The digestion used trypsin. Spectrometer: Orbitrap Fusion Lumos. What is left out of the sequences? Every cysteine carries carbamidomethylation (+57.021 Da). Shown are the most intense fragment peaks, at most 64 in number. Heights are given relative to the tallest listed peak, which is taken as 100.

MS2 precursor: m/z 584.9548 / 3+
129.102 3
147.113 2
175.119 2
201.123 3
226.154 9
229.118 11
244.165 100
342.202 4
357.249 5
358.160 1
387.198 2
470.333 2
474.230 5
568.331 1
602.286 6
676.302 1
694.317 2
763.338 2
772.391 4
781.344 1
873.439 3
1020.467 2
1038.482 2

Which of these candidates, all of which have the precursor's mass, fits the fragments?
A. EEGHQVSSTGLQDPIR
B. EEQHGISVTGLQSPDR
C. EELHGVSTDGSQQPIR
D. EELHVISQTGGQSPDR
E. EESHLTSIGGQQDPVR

EEQHGISVTGLQSPDR, choice B. Matched ions (b and y): 1 for A, 9 for B, 1 for C, 4 for D and 1 for E.

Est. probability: 0.99
Peak identities:
m/z 175.119: y1
m/z 387.198: y3
m/z 474.230: y4
m/z 602.286: y5
m/z 676.302: b6-18
m/z 694.317: b6
m/z 763.338: b7-18
m/z 772.391: y7
m/z 781.344: b7
m/z 873.439: y8
m/z 1020.467: b10-18
m/z 1038.482: b10